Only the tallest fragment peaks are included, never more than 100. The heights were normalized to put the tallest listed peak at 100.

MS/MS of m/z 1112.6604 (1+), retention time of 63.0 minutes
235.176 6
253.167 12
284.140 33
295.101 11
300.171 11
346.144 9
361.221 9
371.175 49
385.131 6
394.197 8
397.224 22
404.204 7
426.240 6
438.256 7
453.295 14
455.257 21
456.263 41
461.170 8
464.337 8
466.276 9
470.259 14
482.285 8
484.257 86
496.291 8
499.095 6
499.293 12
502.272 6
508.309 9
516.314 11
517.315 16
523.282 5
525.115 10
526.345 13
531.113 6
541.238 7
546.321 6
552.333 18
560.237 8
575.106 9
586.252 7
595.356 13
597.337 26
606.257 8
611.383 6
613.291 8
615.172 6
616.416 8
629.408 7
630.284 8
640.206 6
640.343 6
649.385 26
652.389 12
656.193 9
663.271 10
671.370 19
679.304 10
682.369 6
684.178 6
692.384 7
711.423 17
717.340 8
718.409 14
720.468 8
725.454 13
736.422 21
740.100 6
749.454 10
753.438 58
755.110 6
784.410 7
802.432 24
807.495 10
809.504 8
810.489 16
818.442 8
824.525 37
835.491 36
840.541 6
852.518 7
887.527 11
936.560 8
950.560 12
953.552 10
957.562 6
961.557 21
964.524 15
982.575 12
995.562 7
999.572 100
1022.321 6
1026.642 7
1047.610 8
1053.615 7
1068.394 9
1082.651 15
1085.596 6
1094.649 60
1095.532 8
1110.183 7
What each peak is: b_3 at 371.175; PWL internal at 397.224; a_4 at 456.263; b_4 at 484.257; y_4-NH3 at 499.293; y_4 at 516.314; b_5 at 597.337; y_5-H2O at 611.383; y_5 at 629.408; y_6-NH3 at 725.454; b_6-NH3 at 736.422; b_6 at 753.438; a_7 at 824.525; b_7-NH3 at 835.491; b_7 at 852.518; b_8-NH3 at 964.524; precursor-H2O at 1094.649
Best hit: SPWLLRVEL (confident, 99%)
Mass error: +12.7 ppm
Matched intensity: 35%
Backbone bonds with an ion: 5 of 8
Protein match: DNA-directed RNA polymerase II subunit RPB1 (POLR2A, P24928)
Taxon: Homo sapiens
Neutral mass: 1111.653 Da
Residues whose order the peaks leave open: S1-W3, E8-L9

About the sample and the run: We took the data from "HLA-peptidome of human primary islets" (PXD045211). Sampled organism(s): Homo sapiens. The sample: material: pancreatic islets; clinical group: non-diabetic donor; treatment: none (untreated); extract: HLA class I-bound peptides (W6/32 immunoprecipitation). The peptides were not produced by a protease digestion step. Measurements were performed with timsTOF SCP as the instrument.